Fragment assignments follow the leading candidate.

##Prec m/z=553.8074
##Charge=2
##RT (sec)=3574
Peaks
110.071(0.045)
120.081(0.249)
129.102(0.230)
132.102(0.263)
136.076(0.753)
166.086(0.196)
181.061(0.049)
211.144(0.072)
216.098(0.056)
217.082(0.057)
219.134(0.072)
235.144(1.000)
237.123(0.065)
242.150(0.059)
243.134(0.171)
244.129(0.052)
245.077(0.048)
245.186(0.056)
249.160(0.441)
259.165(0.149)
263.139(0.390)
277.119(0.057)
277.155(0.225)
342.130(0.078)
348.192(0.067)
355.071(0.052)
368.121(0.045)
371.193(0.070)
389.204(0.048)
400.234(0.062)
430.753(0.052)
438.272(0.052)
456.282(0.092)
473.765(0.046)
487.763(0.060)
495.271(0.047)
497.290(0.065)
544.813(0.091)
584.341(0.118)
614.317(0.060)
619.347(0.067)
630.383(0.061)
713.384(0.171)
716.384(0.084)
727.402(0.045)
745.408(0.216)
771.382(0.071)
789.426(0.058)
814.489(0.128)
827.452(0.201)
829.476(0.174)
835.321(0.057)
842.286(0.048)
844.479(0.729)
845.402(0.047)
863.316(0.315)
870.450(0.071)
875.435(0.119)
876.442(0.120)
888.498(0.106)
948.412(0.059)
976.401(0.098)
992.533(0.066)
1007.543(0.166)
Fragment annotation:
a2+ 235.144
imm Y 136.076
y7+ 844.479
b2+ 263.139
y1+ 132.102
y6+ 745.408
y7-NH3+ 827.452
y2-H2O+ 243.134
y8+ 1007.543
int. VDKL 456.282
y3-H2O+ 371.193
y5+ 630.383
int. LQ 242.150
int. DK 244.129
y3+ 389.204
y8-H2O++ 495.271
y6-H2O+ 727.402
Candidate sequences:
1. VYVDKLQEL - confident
Mods: none; Molecular formula: C51H83N11O16; Mass error: -1.5 ppm; Protein: Heat shock 70 kDa protein 4L (HSPA4L, O95757); Residues: 673-681; Organism: Homo sapiens; Measured neutral mass: 1105.600 Da; Residues whose order the peaks leave open: K5-L6, Q7-E8

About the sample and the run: Source organism: Homo sapiens. Recorded for this sample: extract: HLA-I bound peptides (immunoprecipitation). The peptides were not produced by a protease digestion step. Recorded with HCD fragmentation (instrument: Orbitrap Fusion Lumos).